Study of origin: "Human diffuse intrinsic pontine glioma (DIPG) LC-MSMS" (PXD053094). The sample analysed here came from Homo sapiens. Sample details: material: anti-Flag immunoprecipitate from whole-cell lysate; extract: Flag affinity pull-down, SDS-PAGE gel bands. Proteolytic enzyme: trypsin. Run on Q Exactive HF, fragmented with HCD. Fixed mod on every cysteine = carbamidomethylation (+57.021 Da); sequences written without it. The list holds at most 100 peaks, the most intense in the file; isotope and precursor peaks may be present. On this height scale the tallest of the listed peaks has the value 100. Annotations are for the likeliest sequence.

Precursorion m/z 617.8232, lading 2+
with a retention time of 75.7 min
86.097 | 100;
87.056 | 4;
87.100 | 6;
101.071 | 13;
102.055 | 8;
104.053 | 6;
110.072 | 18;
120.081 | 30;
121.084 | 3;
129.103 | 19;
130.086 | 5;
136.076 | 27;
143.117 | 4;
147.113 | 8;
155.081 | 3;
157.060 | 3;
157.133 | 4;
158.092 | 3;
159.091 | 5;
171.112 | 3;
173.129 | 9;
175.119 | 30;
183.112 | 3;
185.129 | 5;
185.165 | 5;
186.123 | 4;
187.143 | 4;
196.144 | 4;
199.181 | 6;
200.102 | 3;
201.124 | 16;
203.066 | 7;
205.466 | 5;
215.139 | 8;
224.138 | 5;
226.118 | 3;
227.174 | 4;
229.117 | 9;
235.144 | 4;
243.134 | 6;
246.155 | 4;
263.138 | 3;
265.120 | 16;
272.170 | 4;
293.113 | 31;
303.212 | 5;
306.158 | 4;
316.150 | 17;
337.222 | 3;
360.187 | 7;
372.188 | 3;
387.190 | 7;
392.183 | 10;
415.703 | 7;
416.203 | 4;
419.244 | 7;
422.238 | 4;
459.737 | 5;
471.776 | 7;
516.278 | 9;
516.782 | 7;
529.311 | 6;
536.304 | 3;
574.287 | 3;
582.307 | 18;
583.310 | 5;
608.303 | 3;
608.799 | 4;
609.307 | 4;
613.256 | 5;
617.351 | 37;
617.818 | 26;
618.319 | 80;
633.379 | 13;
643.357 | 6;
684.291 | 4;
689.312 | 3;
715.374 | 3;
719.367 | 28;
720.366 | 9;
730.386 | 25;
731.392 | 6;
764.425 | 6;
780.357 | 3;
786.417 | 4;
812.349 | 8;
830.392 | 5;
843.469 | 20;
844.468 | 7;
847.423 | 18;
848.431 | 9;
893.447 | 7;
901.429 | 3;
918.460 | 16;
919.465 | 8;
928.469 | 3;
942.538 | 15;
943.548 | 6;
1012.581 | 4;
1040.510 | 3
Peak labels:
86.097 → imm L/I
87.056 → imm N
87.100 → imm L/I 13C
102.055 → imm E
136.076 → imm Y
158.092 → y1-NH3
175.119 → y1
265.120 → a2
293.113 → b2
303.212 → y2
392.183 → b3
422.238 → y7++
471.776 → y8++
529.311 → y4
574.287 → b5-H2O
609.307 → parent-NH3++
643.357 → y5
689.312 → b6-NH3
730.386 → y6
731.392 → y6 13C
843.469 → y7
844.468 → y7 13C
942.538 → y8
943.548 → y8 13C
Putative peptide: YEVLSNPEKR, 99%
PTMs: none | Elemental formula: C54H87N15O18 | Calculated monoisotopic mass: 1233.6354 Da | Cleavages seen: 7 of 9 | Source protein: DnaJ homolog subfamily A member 2 (DNAJA2, O60884) | Position in protein: 54-63 | Protein's organism: Homo sapiens | Specificity: one end was not made by the enzyme